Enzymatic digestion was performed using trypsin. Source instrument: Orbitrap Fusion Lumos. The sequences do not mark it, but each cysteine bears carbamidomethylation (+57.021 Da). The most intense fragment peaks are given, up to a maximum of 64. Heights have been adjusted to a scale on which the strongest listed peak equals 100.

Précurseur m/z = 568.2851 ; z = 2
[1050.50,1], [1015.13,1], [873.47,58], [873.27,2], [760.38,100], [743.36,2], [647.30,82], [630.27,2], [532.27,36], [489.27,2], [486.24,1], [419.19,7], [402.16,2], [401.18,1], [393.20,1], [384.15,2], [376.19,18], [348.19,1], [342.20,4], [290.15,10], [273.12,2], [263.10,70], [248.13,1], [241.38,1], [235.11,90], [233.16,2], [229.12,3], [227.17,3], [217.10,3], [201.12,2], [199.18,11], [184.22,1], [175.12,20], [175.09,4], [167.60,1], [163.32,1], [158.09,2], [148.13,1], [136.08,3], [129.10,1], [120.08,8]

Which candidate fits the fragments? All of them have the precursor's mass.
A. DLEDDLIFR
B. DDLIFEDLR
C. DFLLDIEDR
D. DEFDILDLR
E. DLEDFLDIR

C - DFLLDIEDR.

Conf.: 0.99
Ion assignments:
immonium F 120.08
y1-NH3 158.09
y1 175.12
LL-CO internal 199.18
LD-CO internal 201.12
LL internal 227.17
LD internal 229.12
a2 235.11
b2 263.10
y2-NH3 273.12
y2 290.15
LLD internal 342.20
a3 348.19
b3 376.19
y3-H2O 401.18
y3-NH3 402.16
y3 419.19
b4 489.27
y4 532.27
y5-NH3 630.27
y5 647.30
y6-NH3 743.36
y6 760.38
y7 873.47